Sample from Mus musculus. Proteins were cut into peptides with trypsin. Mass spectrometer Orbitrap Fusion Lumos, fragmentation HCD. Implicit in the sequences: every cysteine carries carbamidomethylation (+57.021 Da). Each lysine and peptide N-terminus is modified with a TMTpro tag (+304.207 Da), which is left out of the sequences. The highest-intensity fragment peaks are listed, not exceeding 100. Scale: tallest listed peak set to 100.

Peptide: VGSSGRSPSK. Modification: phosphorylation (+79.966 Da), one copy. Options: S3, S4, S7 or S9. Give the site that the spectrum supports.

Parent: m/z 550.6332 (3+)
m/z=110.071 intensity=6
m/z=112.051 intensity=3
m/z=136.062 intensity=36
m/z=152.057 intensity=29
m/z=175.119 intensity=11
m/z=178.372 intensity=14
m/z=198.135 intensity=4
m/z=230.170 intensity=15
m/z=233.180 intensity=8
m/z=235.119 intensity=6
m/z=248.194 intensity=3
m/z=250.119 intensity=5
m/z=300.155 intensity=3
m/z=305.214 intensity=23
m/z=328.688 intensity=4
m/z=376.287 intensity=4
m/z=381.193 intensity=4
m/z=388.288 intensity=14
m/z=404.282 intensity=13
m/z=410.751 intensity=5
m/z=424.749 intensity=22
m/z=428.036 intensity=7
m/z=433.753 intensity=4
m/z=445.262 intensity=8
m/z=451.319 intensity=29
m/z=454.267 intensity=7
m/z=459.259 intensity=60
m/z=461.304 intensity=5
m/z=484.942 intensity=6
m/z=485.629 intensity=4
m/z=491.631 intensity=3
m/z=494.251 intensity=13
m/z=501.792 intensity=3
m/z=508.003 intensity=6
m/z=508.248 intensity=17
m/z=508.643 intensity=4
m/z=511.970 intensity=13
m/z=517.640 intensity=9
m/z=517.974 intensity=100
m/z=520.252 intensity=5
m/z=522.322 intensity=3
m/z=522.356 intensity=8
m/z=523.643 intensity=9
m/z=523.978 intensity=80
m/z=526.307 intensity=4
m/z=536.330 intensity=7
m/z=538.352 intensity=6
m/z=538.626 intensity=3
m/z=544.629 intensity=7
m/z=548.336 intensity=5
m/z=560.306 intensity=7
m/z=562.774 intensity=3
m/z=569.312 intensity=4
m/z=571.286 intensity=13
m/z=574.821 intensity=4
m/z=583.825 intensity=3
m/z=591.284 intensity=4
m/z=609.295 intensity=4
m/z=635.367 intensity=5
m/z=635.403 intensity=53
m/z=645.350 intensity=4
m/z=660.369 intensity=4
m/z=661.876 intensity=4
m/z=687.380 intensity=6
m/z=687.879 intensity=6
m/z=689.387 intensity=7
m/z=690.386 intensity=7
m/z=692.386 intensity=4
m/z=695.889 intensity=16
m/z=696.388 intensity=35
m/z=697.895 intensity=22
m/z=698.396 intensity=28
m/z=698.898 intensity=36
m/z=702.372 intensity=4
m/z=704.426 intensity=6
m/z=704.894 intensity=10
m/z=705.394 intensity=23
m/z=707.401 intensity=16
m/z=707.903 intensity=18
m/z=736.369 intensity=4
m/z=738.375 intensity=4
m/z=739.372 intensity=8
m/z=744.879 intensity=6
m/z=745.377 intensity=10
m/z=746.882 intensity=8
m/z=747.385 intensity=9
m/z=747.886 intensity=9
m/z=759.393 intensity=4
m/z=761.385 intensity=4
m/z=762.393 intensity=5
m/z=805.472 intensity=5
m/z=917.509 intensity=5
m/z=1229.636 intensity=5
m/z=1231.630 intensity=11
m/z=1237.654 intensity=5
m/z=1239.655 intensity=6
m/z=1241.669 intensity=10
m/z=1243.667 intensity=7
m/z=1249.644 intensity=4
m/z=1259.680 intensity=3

Compatible with b7^2+ at 508.248, y2 at 538.352 and y3 at 635.403: S7. Not compatible: S9. The fragment evidence, b6^2+ at 424.749, b4 at 635.367 and b5 at 692.386, agrees with S7 but not with S4. The assignment to S7 agrees with b6^2+ at 424.749, b3 at 548.336 and b4 at 635.367, while the assignment to S3 does not. The site is S7: VGSSGRS[Phospho]PSK.

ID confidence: near certain
Interpreted peaks: 451.32 (y1) | 538.35 (y2) | 635.40 (y3) | 404.28 (b1) | 461.30 (b2) | 548.34 (b3) | 635.37 (b4) | 692.39 (b5) | 424.75 (b6^2+) | 508.25 (b7^2+) | 704.43 (y4-98) | 574.82 (y9-98^2+) | 917.51 (b7-98) | 459.26 (b7-98^2+) | 591.28 (b9-18^2+) | 376.29 (a1) | 517.97 (parent-98^3+) | 544.63 (parent-18^3+) | 305.21 (whole tag)